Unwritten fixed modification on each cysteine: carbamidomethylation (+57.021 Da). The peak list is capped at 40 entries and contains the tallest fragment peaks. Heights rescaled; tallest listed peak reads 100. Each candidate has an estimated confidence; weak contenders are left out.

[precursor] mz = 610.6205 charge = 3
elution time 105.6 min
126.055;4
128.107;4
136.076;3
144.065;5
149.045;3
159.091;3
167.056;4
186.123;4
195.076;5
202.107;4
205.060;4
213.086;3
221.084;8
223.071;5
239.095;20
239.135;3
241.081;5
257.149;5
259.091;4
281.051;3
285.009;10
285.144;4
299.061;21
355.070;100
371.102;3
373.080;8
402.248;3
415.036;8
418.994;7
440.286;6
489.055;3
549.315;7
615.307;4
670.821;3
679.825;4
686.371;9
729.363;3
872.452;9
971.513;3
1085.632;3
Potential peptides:
#1 [Acetyl]-ESNVEEEVWHFLRN (confidence 85%)
Matched intensity: 19% | Bonds covered: 9 of 13 | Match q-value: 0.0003 | Protein: Inorganic pyrophosphatase 2, mitochondrial (Ppa2, Q91VM9) | Species: Mus musculus
Fragment annotation: 144.065 [a1]; 159.091 [imm W]; 241.081 [b2-H2O]; 259.091 [b2]; 402.248 [y3]; 549.315 [y4]; 615.307 [y9++]; 670.821 [y10-H2O++]; 679.825 [y10++]; 686.371 [y5]; 729.363 [y11++]; 872.452 [y6]; 971.513 [y7]

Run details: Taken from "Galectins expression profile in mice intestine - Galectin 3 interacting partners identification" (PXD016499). The biological material was derived from Mus musculus. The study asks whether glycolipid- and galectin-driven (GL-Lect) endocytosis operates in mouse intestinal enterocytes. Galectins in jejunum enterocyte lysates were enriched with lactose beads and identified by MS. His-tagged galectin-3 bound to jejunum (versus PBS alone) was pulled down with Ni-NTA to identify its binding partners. Digestion enzyme: trypsin. Fragment ions were generated by HCD.